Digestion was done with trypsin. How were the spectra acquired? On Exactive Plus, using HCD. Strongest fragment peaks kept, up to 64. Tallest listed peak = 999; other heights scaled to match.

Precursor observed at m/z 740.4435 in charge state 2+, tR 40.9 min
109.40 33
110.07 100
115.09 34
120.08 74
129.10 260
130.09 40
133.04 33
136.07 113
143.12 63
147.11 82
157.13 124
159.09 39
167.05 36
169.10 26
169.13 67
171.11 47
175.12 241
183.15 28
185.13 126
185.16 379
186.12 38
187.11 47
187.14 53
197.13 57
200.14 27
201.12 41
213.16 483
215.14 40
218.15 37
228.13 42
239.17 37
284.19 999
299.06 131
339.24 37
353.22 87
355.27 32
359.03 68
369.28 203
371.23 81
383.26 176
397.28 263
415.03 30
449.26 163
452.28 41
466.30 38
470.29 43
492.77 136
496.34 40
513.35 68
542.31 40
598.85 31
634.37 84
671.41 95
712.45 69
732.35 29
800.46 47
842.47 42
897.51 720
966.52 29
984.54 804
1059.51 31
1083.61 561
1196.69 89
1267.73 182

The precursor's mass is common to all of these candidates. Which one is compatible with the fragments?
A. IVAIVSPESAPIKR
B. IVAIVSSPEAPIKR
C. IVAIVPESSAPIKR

The answer is IVAIVSPESAPIKR, option A.

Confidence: good, 90%
Ion assignments:
y1 175.12
y4 513.35
y6 671.41
y7 800.46
y8 897.51
y8++ 449.26
y9 984.54
y9++ 492.77
y10 1083.61
y10++ 542.31
y11 1196.69
y11++ 598.85
y12 1267.73
y12++ 634.37
b2 213.16
b3 284.19
b4 397.28
b5 496.34
a2 185.16
a4 369.28
internal VA-CO 143.12
internal AI-CO 157.13
internal AP 169.10
internal VA 171.11
internal AI 185.13
internal VS 187.11
internal PIK 339.24
internal AIVS 371.23
internal VAIV 383.26